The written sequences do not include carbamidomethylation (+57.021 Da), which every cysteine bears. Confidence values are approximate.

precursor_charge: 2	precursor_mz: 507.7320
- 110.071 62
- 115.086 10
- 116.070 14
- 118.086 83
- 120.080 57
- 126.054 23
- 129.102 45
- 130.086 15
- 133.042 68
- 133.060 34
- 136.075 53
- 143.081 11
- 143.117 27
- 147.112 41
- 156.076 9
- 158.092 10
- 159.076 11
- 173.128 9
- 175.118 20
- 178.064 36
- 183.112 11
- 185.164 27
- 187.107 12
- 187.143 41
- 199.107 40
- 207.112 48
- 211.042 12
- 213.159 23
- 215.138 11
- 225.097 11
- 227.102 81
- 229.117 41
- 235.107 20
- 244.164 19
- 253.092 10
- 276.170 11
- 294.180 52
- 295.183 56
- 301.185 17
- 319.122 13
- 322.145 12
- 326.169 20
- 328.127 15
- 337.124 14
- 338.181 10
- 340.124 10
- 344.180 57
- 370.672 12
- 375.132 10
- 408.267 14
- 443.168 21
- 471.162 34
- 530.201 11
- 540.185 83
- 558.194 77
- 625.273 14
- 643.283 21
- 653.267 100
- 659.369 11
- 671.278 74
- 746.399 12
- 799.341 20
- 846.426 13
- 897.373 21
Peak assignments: y1 +V at 118.086, y3 +PE at 344.180, b4 at 471.162, b5 +S at 558.194, b6 +I at 671.278, b8 +PE at 897.373, y2-H2O at 229.117, y3-H2O at 326.169, b5-H2O at 540.185, b6-H2O at 653.267, a4 at 443.168, a5 at 530.201, a6 at 643.283, internal HSI at 338.181, internal DHS at 340.124, immonium H at 110.071
Plausible peptides:
* SMDHSIPEV: very likely
Modified residues: none | Formula: C42H67N11O16S | Calculated mass: 1013.4488 Da | Error: +0.6 ppm | Explained intensity: 39% | Cleavages seen: 4 of 8 | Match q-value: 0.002 | Protein match: Syntenin-1-like (LOC116303745, A0A6P8IQJ3) | Measured neutral mass: 1013.449 Da

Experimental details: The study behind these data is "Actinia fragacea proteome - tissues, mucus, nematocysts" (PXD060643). The sample was obtained from Actinia fragacea. Proteome survey of the sea anemone Actinia fragacea, comparing the venomous nematocyst extract with four tissues (acrorhagi, tentacles, mesenteric filaments, column) and mucus secretion. Nematocysts were isolated from pooled tentacles of specimen batches, and tissues and mucus were dissected from three specimens, to catalogue toxins, antimicrobial peptides and other bioactive proteins. The peptides come from proteins digested with trypsin. Acquisition instrument: Q Exactive HF.